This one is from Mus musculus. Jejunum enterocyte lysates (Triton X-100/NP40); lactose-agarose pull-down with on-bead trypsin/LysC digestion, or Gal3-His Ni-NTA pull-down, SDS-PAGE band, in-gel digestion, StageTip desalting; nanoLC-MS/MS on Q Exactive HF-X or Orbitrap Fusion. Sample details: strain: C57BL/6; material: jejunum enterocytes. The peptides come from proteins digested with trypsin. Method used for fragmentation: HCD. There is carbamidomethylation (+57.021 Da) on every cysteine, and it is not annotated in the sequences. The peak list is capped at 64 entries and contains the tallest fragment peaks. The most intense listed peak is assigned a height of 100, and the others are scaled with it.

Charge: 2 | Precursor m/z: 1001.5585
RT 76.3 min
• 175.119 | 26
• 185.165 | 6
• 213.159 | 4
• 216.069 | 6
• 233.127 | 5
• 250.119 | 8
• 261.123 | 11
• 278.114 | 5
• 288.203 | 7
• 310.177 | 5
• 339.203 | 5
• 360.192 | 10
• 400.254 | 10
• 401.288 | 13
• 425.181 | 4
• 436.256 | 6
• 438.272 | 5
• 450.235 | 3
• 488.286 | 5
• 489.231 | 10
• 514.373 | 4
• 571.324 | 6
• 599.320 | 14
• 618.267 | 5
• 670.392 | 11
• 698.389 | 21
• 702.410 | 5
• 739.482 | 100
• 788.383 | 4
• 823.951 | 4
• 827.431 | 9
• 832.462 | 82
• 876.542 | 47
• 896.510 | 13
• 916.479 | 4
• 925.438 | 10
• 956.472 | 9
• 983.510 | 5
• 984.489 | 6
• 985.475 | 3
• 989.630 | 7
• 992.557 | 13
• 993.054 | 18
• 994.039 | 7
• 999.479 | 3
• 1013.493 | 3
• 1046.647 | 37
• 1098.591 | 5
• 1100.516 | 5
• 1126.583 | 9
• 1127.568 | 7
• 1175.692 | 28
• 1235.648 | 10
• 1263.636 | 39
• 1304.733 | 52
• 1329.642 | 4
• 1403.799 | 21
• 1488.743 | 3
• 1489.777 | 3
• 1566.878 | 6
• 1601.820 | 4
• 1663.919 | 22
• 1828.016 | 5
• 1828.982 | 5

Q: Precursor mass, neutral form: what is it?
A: 2001.102 Da, found by subtracting 1.00728 from the m/z and multiplying the difference by 2.

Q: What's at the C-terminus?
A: R, arginine.

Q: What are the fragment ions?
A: 739.482 -> y6; 832.462 -> y14++; 1304.733 -> y11; 876.542 -> y7; 1263.636 -> b11; 1046.647 -> y9; 1175.692 -> y10; 175.119 -> y1; 1663.919 -> y14; 698.389 -> b6; 1403.799 -> y12; 993.054 -> precursor-NH3++; 599.320 -> b5; 992.557 -> precursor-H2O++; 401.288 -> y3; 896.510 -> y15++; 261.123 -> PY internal; 670.392 -> a6; 360.192 -> PYV internal; 489.231 -> PYVE internal; 1235.648 -> a11; 827.431 -> b7; 1126.583 -> b10; 956.472 -> b8; 288.203 -> y2; 989.630 -> y8; 571.324 -> a5; 1566.878 -> y13; 436.256 -> b4; 339.203 -> b3; 1828.016 -> b16; 702.410 -> y12++; 233.127 -> PY-CO internal; 488.286 -> VKPY internal; 1098.591 -> a10; 823.951 -> y14-NH3++; 1601.820 -> b14; 514.373 -> y4; 1488.743 -> b13; 1013.493 -> b9

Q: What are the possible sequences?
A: [Gln->pyro-Glu]-QVKPYVEEGLHPQIIIR (secure)

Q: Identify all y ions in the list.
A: y1, y2, y3, y4, y6, y7, y8, y9, y10, y11, y12, y13, y14 and y15.

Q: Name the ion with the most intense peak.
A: m/z 739.482 corresponds to y6, i.e. the last 6 residues (PQIIIR), charge 1+.

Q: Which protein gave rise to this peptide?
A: T-complex protein 1 subunit eta (Cct7, P80313), residues 107 to 123.

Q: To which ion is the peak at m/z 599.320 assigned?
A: The ion observed at m/z 599.320 is b5. It represents the first 5 residues (QVKPY), charge 1+.